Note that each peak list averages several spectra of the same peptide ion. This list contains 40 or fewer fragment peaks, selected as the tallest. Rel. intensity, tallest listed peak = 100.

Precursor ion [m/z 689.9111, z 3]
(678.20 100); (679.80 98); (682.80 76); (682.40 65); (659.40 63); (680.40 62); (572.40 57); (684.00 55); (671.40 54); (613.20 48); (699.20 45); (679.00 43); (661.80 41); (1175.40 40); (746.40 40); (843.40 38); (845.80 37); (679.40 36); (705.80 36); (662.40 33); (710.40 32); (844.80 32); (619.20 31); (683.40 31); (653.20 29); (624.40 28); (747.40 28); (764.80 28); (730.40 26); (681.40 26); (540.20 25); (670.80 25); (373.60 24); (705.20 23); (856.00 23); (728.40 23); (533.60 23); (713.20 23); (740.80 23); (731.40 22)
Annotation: 533.60 -> y9++, 540.20 -> b4+, 572.40 -> y4+, 613.20 -> y10++, 659.40 -> y5+, 661.80 -> b11++, 670.80 -> y11++, 699.20 -> y12++, 705.20 -> b12++, 728.40 -> b6+ or y6-H2O+, 746.40 -> y6+, 764.80 -> y13++, 843.40 -> b7+, 844.80 -> y14++, 1175.40 -> b10+
Likeliest peptide: SYEC(cam)MGDC(cam)GDFSSYM(ox)SR (near certain, 99%)
Modifications: carbamidomethylation on C4, carbamidomethylation on C8 and oxidation on M15
Chemical formula: C82H118N22O33S4
Calculated mass: 2066.7114 Da
Order taken from the database: S1-E3, G9-D10, Y14-R17

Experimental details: The sample originates from Danio rerio. How were the ions fragmented? By CID. Fragment masses are of low resolution, good to about 0.5 m/z.